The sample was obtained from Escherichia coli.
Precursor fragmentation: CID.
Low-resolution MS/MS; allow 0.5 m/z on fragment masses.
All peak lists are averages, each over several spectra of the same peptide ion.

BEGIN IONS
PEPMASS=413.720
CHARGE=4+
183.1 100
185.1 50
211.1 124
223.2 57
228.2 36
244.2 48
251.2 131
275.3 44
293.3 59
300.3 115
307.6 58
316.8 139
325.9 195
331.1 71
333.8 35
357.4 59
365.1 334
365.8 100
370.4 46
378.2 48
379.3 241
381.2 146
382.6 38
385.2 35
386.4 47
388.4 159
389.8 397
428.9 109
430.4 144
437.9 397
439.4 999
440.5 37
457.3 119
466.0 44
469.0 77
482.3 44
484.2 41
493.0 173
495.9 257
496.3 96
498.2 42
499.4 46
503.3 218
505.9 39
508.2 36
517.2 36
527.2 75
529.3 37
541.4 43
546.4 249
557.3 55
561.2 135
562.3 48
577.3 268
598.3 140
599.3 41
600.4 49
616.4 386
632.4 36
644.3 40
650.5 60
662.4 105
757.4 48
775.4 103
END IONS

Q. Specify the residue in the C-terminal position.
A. Lysine [K].

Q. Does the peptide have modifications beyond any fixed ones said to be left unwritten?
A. The answer is no.

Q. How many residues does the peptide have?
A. 16 residues in total.

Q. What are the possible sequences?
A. RDGTMTLVGAPATPHK
Assignment confidence: 0.99

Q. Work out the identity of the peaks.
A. 244.2 (a2), 325.9 (y6++), 381.2 (y3), 388.4 (b7++), 389.8 (y8++), 428.9 (b8-H2O++), 430.4 (b4 or y9-H2O++), 437.9 (b8++), 439.4 (y9++), 457.3 (b9-H2O++), 482.3 (y4), 493.0 (b10-H2O++), 495.9 (y10++), 546.4 (y11++), 561.2 (b5), 562.3 (b5 isotope), 632.4 (y6-H2O), 644.3 (b6-H2O), 650.5 (y6), 662.4 (b6 or y13++), 757.4 (b7-H2O), 775.4 (b7)

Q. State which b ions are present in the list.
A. b5, b7 and b8.

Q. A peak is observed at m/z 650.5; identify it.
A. Assignment for m/z 650.5: y6, i.e. the last 6 residues (PATPHK), charge 1+.

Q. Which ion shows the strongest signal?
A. It is y9++ at m/z 439.4: the last 9 residues (VGAPATPHK), charge 2+.